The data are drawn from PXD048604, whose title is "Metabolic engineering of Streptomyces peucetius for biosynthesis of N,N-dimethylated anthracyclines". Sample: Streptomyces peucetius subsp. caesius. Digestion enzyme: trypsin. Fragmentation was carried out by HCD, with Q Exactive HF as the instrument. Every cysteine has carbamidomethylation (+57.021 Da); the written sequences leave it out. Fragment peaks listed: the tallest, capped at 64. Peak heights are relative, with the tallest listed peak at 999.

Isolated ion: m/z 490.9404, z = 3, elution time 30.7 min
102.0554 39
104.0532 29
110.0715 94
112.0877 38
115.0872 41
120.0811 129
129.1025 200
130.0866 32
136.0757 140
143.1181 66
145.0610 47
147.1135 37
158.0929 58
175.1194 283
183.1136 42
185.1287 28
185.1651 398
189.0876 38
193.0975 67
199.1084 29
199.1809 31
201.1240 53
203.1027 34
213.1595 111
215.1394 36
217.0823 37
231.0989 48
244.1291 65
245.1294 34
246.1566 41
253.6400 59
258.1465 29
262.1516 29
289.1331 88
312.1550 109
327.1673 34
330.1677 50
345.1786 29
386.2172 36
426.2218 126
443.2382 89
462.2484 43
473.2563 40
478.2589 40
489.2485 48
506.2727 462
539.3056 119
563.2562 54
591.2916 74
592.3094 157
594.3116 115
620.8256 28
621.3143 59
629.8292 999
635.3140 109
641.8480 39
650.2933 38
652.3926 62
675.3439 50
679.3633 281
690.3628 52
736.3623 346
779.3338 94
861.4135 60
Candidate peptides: {"IVAGLRGETGGRLDG": "probable, 90%"}
Mods: none; Elemental formula: C61H107N21O21; Error: +2.9 ppm; Intensity explained: 35%; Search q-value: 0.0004; Source protein: Urease subunit beta (ureB, A0ABY6I1I5); Taxon: Streptomyces peucetius; Precursor neutral mass: 1469.799 Da
Assigned peaks:
imm(E)	102.0554
imm(R-NH3)	112.0877
a2	185.1651
internal ET-CO	203.1027
b2	213.1595
internal ET	231.0989
y12++	594.3116
y13-H2O++	620.8256
y13-NH3++	621.3143
y13++	629.8292
y7	675.3439
y14++	679.3633
y9	861.4135
Likely interfering peptide: SGVTEPFSR (2+, m/z 490.25): b2 145.0610, y1 175.1194, b3 244.1291, y2 262.1516, b4 345.1786, y4 506.2727, y5 635.3140, y6 736.3623